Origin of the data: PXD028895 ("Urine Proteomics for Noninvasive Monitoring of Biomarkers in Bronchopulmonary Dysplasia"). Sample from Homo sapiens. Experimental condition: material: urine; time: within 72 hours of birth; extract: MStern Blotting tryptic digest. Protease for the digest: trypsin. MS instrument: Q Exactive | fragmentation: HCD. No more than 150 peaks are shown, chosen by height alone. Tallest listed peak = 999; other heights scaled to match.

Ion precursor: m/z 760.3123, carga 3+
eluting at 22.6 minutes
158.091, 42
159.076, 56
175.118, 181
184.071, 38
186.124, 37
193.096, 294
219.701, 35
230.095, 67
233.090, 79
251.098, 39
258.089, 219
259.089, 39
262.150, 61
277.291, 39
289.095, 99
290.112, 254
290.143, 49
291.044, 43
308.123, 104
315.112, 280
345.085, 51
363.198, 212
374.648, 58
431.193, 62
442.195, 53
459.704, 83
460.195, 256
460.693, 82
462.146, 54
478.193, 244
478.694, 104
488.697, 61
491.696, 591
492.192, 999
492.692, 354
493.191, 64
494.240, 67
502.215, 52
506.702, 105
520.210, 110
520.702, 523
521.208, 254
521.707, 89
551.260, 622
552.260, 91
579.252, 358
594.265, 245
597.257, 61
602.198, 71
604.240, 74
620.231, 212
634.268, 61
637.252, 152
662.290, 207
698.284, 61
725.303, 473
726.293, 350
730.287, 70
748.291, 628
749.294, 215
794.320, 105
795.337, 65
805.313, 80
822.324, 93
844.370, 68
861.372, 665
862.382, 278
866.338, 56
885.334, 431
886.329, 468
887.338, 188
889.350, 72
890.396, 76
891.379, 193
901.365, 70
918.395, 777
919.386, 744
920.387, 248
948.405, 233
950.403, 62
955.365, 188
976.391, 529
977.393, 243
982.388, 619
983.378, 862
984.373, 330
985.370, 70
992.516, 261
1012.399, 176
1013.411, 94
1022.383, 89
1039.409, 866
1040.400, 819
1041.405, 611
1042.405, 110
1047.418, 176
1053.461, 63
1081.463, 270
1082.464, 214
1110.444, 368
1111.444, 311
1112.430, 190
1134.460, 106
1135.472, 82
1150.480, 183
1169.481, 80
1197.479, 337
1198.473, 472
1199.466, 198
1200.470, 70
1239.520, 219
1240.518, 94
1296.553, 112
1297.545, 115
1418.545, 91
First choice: unassigned
Precursor neutral mass: 2277.915 Da